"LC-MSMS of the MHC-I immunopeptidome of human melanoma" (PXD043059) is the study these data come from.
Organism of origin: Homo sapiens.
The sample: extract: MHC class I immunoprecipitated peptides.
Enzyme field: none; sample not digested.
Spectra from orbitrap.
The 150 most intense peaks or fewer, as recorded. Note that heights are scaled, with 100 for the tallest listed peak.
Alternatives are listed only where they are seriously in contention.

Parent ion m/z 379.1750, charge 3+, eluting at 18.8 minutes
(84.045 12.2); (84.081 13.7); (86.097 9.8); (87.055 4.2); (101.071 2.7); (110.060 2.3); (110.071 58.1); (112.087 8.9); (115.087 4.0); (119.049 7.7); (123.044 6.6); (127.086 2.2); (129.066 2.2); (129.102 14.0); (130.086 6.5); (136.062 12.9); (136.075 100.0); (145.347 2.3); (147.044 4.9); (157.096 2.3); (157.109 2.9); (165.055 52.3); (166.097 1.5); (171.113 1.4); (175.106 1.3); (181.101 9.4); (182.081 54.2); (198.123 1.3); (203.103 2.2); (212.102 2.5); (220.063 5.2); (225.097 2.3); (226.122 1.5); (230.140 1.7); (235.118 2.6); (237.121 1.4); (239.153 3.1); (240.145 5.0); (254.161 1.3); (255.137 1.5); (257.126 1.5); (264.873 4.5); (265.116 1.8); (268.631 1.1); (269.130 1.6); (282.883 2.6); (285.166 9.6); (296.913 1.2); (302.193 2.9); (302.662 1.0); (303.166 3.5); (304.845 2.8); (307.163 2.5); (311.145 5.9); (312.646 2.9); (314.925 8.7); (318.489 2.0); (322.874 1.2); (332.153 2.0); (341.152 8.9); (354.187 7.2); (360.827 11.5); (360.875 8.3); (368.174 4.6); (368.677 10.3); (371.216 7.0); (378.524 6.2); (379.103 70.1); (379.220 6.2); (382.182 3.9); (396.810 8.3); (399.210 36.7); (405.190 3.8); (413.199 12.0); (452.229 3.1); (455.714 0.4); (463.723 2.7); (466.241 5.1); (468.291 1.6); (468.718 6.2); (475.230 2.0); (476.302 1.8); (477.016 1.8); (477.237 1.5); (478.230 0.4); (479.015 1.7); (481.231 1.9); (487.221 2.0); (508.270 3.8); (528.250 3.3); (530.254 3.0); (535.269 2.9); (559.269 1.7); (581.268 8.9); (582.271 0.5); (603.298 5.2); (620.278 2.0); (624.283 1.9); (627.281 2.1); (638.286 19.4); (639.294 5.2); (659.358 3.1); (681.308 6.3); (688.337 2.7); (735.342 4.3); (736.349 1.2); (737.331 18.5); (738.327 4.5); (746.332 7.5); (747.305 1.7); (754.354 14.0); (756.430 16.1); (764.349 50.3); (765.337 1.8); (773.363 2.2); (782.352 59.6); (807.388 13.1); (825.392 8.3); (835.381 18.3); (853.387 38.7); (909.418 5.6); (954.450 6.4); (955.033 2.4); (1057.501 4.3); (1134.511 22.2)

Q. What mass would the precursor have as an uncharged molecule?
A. Subtract 1.00728 from the m/z and multiply the result by 3: 1134.503 Da.

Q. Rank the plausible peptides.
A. HSRNEGTATY
Probability correct: 99%
Other contenders: none in contention

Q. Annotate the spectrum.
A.
84.045  imm(E-H2O)
87.055  imm(N)
110.071  imm(H)
112.087  imm(R-NH3)
136.075  imm(Y)
182.081  y1+
225.097  b2+
265.116  y2-H2O+
312.646  b5++
332.153  b6-H2O++
341.152  b6++
468.718  b9-H2O++
487.221  internal SRNE
624.283  b5+
681.308  b6+
754.354  a7+
764.349  b7-H2O+
782.352  b7+
825.392  a8+
835.381  b8-H2O+
853.387  b8+
Likely also present: RQNPGERNY (3+, m/z 378.52): b2+ 285.166, b3+ 399.210, y4+ 581.268, y5+ 638.286, y6+ 735.342